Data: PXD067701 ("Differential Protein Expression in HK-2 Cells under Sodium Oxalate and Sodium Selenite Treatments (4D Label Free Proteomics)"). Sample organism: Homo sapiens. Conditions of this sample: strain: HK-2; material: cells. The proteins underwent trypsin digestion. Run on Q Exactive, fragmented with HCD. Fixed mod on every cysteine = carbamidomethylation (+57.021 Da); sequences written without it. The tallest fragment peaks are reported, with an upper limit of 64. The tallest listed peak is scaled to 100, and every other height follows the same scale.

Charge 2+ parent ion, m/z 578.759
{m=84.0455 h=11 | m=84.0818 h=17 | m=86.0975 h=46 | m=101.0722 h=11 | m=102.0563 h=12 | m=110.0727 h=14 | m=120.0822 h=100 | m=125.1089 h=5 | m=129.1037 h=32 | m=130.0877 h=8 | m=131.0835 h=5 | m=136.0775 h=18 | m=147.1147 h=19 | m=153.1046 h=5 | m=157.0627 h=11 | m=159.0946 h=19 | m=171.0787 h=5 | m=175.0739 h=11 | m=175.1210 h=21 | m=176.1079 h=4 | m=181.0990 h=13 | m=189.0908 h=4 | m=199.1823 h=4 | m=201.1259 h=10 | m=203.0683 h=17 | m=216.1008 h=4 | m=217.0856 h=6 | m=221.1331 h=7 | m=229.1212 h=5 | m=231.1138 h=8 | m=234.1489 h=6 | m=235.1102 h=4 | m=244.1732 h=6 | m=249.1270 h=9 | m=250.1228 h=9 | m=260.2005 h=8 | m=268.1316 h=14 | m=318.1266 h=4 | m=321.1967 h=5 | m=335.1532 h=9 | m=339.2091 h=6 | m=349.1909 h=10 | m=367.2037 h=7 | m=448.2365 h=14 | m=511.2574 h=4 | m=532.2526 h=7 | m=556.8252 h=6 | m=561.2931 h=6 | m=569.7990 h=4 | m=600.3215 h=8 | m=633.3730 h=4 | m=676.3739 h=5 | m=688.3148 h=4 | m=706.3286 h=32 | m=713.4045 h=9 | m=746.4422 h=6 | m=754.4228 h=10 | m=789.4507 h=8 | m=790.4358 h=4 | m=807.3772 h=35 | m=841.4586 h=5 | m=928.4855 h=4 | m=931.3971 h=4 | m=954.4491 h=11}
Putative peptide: SDFTEEICR - 0.99
PTMs: only the fixed ones; Monoisotopic mass: 1155.4866 Da; Explained intensity: 48%; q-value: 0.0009; Protein: Isocitrate dehydrogenase [NAD] subunit alpha, mitochondrial (IDH3A, P50213); Position in protein: 352-360; Protein's organism: Homo sapiens; Cleavage: one end was not made by the enzyme; Order not fixed by the main ion series: S1-D2
Peak annotations:
y1 175.1210
y2 335.1532
y3 448.2365
y5 706.3286
y6 807.3772
y7 954.4491
b2 203.0683
y2-17 318.1266
y5-18 688.3148
a2 175.0739
int(FT-28) 221.1331
int(FT-18) 231.1138
int(FT) 249.1270
immonium E-18 84.0455
immonium L/I 86.0975
immonium E 102.0563
immonium F 120.0822